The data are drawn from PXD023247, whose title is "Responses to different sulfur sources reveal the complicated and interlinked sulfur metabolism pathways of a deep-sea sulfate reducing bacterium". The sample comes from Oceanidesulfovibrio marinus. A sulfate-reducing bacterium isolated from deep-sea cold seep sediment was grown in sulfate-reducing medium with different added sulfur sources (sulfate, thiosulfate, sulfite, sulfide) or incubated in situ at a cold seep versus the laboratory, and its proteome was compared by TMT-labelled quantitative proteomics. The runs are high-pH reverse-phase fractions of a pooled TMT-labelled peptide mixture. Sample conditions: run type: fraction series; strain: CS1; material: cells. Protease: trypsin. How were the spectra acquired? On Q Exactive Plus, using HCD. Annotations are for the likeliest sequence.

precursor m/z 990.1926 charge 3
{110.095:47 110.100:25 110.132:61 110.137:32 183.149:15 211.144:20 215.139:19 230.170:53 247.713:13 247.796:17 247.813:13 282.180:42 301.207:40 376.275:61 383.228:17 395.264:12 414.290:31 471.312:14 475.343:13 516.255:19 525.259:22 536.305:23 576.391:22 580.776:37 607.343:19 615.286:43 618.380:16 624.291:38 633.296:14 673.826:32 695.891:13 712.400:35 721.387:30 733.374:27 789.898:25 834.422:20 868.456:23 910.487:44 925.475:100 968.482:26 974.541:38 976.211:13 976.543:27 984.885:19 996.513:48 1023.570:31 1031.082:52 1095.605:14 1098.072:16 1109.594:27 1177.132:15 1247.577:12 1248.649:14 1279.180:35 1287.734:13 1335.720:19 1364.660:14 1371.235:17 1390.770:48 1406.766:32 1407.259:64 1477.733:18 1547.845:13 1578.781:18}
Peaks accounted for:
* 230.170 = whole tag
* 282.180 = int PLA
* 301.207 = b1
* 376.275 = y1
* 383.228 = int TPLA
* 395.264 = int PLAI
* 536.305 = y2
* 607.343 = y3
* 695.891 = y11++
* 721.387 = y4
* 733.374 = b5
* 834.422 = b6
* 868.456 = y5
* 925.475 = y6
* 996.513 = y7
* 1109.594 = y8
* 1247.577 = b11-H2O
* 1364.660 = b12
* 1390.770 = y11
* 1477.733 = b13
* 1578.781 = b14
Rank 1: (+229.16)-ADAM(+15.99)VTGGTESVITPLAIAGFNAC(+57.02)K(+229.16) (99%)
Modified residues: a TMT 6/10/11-plex tag on the N-terminus, oxidation on M4, carbamidomethylation on C24 and a TMT 6/10/11-plex tag on K25
Formula: C123[13C]8H216N30[15N]2O41S2
Theoretical neutral mass: 2967.5451 Da
Precursor mass error: +3.7 ppm
Bonds covered: 14 of 24
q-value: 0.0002
Likely interfering peptide: (+229.16)-ALGFYEIPFRPYPGVEETVTVK(+229.16) (3+), giving b2 414.290, b3 471.312, y2 475.343, y3 576.391, b4 618.380, b6 910.487, b7 1023.570, y10 1287.734, y12 1547.845